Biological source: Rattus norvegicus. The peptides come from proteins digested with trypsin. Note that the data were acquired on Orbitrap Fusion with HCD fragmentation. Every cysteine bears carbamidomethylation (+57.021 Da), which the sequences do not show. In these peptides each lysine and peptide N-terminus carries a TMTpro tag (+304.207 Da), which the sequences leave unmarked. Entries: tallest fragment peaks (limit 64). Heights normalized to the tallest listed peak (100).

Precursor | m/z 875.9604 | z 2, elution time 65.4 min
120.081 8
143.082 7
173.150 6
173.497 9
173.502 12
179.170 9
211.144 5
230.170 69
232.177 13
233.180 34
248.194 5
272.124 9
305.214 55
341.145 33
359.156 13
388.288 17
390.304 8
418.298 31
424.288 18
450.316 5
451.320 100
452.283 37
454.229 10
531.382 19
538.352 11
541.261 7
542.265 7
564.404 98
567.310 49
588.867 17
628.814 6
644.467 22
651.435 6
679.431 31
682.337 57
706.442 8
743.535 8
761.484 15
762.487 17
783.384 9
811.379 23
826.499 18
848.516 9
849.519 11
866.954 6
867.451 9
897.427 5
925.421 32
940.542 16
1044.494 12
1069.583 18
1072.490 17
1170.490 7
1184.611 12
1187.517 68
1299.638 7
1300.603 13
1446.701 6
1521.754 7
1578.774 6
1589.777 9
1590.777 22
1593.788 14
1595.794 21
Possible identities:
#1 FDDENFDLK, 0.99
Modifications: only the fixed ones | Molecular formula: C67[13C]14H121N13[15N]4O25 | Monoisotopic mass: 1749.9071 Da | Cleavages seen: 8 of 8 | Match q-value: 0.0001
Explained peaks:
| m/z | ion |
|---|---|
| 120.081 | immonium F |
| 305.214 | tag ion |
| 424.288 | a(1) |
| 451.320 | y(1) |
| 452.283 | b(1) |
| 564.404 | y(2) |
| 567.310 | b(2) |
| 679.431 | y(3) |
| 682.337 | b(3) |
| 783.384 | a(4) |
| 811.379 | b(4) |
| 826.499 | y(4) |
| 866.954 | p-H2O^2+ |
| 867.451 | p-NH3^2+ |
| 897.427 | a(5) |
| 925.421 | b(5) |
| 940.542 | y(5) |
| 1044.494 | a(6) |
| 1069.583 | y(6) |
| 1072.490 | b(6) |
| 1170.490 | b(7)-NH3 |
| 1184.611 | y(7) |
| 1187.517 | b(7) |
| 1299.638 | y(8) |
| 1300.603 | b(8) |